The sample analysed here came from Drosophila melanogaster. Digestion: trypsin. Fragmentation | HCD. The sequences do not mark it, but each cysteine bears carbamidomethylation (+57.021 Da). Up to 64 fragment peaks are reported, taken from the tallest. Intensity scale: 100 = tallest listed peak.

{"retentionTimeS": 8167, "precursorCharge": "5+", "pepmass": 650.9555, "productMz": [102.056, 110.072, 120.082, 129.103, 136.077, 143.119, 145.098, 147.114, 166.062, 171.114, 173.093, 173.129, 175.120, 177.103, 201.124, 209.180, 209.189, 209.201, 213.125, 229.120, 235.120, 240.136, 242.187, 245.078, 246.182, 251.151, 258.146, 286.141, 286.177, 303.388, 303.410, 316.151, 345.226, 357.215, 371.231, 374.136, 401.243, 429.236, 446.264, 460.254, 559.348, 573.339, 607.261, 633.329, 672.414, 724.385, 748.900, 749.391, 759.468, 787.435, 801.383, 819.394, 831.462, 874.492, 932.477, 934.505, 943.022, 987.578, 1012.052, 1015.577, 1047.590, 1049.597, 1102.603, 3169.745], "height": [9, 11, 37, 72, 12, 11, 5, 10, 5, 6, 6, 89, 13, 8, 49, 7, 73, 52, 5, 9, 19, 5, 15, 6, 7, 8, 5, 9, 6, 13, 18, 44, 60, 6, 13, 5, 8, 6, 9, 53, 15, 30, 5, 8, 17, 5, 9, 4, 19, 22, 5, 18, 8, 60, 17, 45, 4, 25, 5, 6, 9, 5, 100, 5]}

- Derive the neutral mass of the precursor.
  The neutral mass is 3249.741 Da, from (m/z − 1.00728) × 5.

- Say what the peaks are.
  {"102.056": "immonium E", "110.072": "immonium H", "120.082": "immonium F", "175.120": "y1", "242.187": "b2", "286.141": "internal LDG", "345.226": "y3", "371.231": "b3", "460.254": "y4", "573.339": "y5", "633.329": "b5", "672.414": "y6", "748.900": "y13^2", "787.435": "y7", "801.383": "b7-H2O", "819.394": "b7", "932.477": "b8", "934.505": "y8", "943.022": "y16^2", "1047.590": "y9"}

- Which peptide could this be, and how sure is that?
  LKEFDEGLVTPHLFKPSQHIFDVLDGIR
Probability correct: 0.99